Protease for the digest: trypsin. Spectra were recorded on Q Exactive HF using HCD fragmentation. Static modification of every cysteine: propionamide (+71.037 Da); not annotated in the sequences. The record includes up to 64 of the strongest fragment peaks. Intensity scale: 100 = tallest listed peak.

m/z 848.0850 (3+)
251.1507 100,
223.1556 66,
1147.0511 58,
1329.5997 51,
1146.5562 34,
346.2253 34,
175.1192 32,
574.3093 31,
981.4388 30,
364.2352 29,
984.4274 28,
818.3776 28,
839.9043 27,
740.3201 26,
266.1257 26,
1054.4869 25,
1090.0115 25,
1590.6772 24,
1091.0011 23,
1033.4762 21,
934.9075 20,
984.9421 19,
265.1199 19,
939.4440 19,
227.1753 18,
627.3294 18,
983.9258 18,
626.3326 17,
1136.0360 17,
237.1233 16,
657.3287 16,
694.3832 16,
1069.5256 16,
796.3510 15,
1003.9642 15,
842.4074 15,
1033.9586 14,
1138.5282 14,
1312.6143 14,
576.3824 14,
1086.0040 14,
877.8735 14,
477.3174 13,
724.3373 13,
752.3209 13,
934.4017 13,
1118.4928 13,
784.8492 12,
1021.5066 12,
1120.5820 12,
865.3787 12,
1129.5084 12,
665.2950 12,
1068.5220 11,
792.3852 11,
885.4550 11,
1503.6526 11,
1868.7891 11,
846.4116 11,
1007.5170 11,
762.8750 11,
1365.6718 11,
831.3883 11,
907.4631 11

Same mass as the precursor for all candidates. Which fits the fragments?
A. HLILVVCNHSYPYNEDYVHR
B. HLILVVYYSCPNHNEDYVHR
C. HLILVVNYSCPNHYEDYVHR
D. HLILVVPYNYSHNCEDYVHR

C
Matched b and y ions by option: 12 for A, 12 for B, 19 for C and 12 for D.

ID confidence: secure, 99%
Interpreted peaks:
- 175.1192: y1
- 223.1556: a2
- 227.1753: int(LI)
- 251.1507: b2
- 346.2253: b3-H2O
- 364.2352: b3
- 477.3174: b4
- 574.3093: y4
- 576.3824: b5
- 665.2950: y10^2
- 752.3209: y11^2
- 818.3776: y6
- 842.4074: p-NH3^3
- 934.4017: y14^2
- 934.9075: y14^2 isotope
- 981.4388: y7
- 983.9258: y15^2
- 984.4274: y15^2 isotope
- 1033.4762: y16^2
- 1090.0115: y17^2
- 1118.4928: y8
- 1146.5562: y18^2
- 1147.0511: y18^2 isotope
- 1329.5997: y10
- 1503.6526: y11
- 1590.6772: y12